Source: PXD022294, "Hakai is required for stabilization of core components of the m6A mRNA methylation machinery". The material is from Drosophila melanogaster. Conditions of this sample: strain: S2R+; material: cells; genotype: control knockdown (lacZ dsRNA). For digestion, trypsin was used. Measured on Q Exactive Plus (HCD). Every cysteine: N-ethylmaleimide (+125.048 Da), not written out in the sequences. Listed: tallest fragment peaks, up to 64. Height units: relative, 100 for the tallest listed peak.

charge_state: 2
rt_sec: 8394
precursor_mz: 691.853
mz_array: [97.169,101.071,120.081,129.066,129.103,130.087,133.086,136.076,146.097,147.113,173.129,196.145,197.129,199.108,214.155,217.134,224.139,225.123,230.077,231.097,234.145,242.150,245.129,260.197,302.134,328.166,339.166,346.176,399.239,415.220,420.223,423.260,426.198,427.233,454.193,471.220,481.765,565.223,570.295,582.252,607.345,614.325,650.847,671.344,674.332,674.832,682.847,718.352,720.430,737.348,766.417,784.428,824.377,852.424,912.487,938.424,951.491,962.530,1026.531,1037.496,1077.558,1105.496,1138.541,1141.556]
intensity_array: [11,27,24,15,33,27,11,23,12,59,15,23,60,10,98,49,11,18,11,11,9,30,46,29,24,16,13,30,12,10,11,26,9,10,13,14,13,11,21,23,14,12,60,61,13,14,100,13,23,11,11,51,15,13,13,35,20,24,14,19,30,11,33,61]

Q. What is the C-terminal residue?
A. Lysine [K].

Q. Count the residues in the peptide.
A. Peptide length = 11 residues.

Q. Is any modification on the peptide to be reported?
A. Yes. The peptide carries the following: oxidation on M8.

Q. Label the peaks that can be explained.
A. 147.113 y1+ +K, 260.197 y2+ +L, 423.260 y3+ +Y, 570.295 y4+ +M(ox), 671.344 y5+ +T, 784.428 y6+ +L, 912.487 y7+ +Q, 1026.531 y8+ +N, 1141.556 y9+ +D, 242.150 b2+ +QI, 471.220 b4+ +DN, 129.103 y1-H2O+, 130.087 y1-NH3+, 607.345 y5-CH4SO+, 720.430 y6-CH4SO+, 766.417 y6-H2O+, 962.530 y8-CH4SO+, 1077.558 y9-CH4SO+, 224.139 b2-H2O+, 225.123 b2-NH3+, 339.166 b3-H2O+, 454.193 b4-NH3+, 582.252 b5-NH3+, 1105.496 b9-H2O+, 101.071 a1+, 214.155 a2+, 682.847 precursor-H2O++, 230.077 int DN, 136.076 imm. Y

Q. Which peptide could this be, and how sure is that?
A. QIDNQLTM(ox)YLK
Conf.: very high, 99%

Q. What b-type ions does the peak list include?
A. b2 and b4.

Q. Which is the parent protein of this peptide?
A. Dynein heavy chain, cytoplasmic (Dhc64C, P37276), residues 647 to 657.

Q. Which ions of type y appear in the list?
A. y1, y2, y3, y4, y5, y6, y7, y8 and y9.